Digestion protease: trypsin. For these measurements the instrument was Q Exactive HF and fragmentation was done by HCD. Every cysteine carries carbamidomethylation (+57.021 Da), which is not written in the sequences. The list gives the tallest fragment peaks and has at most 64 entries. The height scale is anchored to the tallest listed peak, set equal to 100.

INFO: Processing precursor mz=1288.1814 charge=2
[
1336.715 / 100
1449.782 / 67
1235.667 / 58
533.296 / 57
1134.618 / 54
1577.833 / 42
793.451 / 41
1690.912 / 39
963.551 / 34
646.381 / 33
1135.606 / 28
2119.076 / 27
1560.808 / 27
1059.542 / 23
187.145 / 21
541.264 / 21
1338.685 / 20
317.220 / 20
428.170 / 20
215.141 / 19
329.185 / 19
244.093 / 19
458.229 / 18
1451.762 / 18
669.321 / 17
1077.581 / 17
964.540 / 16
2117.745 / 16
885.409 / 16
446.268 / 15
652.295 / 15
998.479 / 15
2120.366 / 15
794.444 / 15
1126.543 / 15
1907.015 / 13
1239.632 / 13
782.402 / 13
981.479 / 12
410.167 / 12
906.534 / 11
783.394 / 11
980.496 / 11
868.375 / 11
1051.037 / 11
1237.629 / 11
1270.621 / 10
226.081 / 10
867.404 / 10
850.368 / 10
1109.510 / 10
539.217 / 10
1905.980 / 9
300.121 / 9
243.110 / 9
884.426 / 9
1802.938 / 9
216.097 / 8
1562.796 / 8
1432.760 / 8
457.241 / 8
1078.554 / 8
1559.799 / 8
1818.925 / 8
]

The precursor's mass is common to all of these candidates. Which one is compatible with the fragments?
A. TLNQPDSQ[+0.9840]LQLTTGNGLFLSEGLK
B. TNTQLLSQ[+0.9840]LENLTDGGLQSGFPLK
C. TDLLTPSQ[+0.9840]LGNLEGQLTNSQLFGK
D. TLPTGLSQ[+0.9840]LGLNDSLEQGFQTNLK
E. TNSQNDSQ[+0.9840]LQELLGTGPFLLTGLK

A, sequence TLNQPDSQ[+0.9840]LQLTTGNGLFLSEGLK. The counts of b and y ions that match are 25 for A, 2 for B, 2 for C, 3 for D and 3 for E.

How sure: 95%
Fragment assignments: 317.220 -> y3, 446.268 -> y4, 533.296 -> y5, 646.381 -> y6, 793.451 -> y7, 906.534 -> y8, 963.551 -> y9, 1077.581 -> y10, 1134.618 -> y11, 1235.667 -> y12, 1336.715 -> y13, 1449.782 -> y14, 1577.833 -> y15, 1690.912 -> y16, 1907.015 -> y18, 2119.076 -> y20, 1237.629 -> y23++, 215.141 -> b2, 329.185 -> b3, 457.241 -> b4, 669.321 -> b6, 885.409 -> b8, 998.479 -> b9, 1126.543 -> b10, 1239.632 -> b11, 1432.760 -> y14-NH3, 1560.808 -> y15-NH3, 1802.938 -> y17-NH3, 1051.037 -> y20-H2O++, 652.295 -> b6-NH3, 868.375 -> b8-NH3, 1109.510 -> b10-NH3, 187.145 -> a2, 243.110 -> internal NQ, 300.121 -> internal PDS, 458.229 -> internal SQ[+0.9840]LQ